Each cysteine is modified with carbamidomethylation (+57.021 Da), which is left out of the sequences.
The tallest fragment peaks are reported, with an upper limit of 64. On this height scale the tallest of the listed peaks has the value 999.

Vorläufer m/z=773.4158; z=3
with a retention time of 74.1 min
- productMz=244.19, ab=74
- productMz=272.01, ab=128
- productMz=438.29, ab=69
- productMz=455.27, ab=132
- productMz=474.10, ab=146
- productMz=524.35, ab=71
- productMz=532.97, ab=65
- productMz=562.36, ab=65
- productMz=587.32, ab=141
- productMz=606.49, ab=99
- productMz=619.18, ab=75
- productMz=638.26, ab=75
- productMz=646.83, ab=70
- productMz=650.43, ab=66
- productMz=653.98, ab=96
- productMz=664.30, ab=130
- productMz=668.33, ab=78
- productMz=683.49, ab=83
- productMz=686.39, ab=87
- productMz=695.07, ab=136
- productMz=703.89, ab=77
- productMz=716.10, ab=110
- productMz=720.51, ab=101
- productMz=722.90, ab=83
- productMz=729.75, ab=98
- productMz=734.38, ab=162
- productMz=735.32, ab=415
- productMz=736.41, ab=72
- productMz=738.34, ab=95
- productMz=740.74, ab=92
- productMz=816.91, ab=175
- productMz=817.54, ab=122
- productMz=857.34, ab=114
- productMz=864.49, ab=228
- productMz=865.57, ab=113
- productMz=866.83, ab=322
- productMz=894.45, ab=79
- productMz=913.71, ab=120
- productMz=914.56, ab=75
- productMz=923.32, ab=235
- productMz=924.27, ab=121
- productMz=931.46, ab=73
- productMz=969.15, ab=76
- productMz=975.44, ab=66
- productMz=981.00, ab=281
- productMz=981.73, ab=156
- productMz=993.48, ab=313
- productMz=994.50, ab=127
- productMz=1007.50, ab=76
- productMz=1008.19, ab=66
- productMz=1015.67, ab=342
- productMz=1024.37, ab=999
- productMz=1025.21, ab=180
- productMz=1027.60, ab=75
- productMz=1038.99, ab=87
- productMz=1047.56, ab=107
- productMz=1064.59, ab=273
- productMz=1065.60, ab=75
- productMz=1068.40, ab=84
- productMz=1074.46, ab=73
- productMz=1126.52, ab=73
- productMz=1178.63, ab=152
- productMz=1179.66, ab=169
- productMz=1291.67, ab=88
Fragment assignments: y5 (606.49) | y7 +EE (864.49) | y8 +E (993.48) | y9 +A (1064.59) | y9(2+) (532.97) | y10 +N (1178.63) | y11 +L (1291.67) | y11(2+) (646.83) | y14(2+) +KVN (816.91) | y15(2+) +V (866.83) | y16(2+) +I (923.32) | y17(2+) +D (981.00) | y18(2+) +S (1024.37) | y19(3+) +V (716.10) | b3 +N(+0.98)GV (272.01) | b5 +SD (474.10) | b6 +I (587.32) | b7 +V (686.39) | b10 +KVN (1027.60) | y8-18 (975.44) | y9-17 (1047.56) | b7-18 (668.33) | a3 (244.19) | y6 or y20(3+) (735.32) | b16(2+) or y15-18(2+) (857.34) | y7 M+1 (865.57) | y8 M+1 (994.50) | y9 M+1 (1065.60)
Match: N(+0.98)GVSDIVKVNLNAEEEALFKK
Posterior probability: 0.80
Competing matches: NGVSDIVKVN(+0.98)LNAEEEALFKK, probability 0.05
These differ only in where the modification sits.
From protein: L-lactate dehydrogenase C chain (LDHC, Q9TSX5); Location: 298-318; Species: Sus scrofa

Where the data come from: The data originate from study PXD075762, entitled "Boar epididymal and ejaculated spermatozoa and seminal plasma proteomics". Sample organism: Sus scrofa domesticus. Sample details: strain: Pietrain; material: epididymal spermatozoa; health: mature fertile; fraction: gel band 14; extract: SDS extraction, SDS-PAGE in-gel tryptic digest. Proteins were cut into peptides with trypsin. MS/MS on LTQ Orbitrap Velos, fragmentation by CID. Fragment m/z values are accurate only to about 0.5.